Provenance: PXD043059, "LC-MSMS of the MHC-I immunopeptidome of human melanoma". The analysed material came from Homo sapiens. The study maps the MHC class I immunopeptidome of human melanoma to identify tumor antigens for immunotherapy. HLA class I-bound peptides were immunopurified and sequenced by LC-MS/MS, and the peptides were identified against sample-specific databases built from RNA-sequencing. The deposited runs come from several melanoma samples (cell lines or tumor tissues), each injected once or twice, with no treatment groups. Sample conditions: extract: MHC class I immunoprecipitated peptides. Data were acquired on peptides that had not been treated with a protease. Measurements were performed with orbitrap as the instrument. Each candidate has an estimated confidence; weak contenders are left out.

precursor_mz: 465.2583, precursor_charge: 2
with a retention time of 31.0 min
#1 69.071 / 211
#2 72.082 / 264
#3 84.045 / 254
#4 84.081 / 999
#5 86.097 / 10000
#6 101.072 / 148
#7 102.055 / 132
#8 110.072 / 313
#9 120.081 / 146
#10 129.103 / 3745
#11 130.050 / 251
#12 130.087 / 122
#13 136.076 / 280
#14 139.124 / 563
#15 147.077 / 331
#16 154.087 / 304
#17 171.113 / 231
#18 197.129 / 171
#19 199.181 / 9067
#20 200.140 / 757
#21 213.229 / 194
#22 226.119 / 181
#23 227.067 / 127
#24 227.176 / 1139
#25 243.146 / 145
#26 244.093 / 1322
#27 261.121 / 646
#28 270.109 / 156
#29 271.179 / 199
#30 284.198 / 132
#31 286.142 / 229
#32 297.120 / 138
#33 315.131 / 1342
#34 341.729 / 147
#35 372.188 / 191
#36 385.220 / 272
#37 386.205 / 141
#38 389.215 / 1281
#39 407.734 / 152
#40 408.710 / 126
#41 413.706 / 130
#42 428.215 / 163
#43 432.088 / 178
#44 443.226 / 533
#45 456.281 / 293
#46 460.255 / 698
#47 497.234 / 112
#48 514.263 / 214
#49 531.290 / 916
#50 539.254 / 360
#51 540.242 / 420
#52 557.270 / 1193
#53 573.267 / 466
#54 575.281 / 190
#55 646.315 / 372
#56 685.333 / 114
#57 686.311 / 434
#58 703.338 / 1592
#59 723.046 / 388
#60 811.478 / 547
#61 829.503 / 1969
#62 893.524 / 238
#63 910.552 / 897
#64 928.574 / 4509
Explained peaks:
147.077,y1+
261.121,y2+
389.215,y3+
460.255,y4+
531.290,y5+
646.315,y6+
703.338,y7+
408.710,y8++
227.176,b2+
284.198,b3+
130.050,y1-NH3+
244.093,y2-NH3+
372.188,y3-NH3+
443.226,y4-NH3+
514.263,y5-NH3+
685.333,y7-H2O+
686.311,y7-NH3+
199.181,a2+
171.113,int. IG
200.140,int. AK
243.146,int. KN
271.179,int. AAK
286.142,int. IGD
315.131,int. GDAA
385.220,int. AAKN
386.205,int. DAAK
84.045,Imm-Q-NH3
84.081,Imm-K-NH3
86.097,Imm-L/I
101.072,Imm-Q
Interpretation: LIGDAAKNQ (0.99)
PTMs: none
Formula: C39H68N12O14
Theoretical neutral mass: 928.4978 Da
Bond coverage: 8 of 8
Residues the ladder does not order: none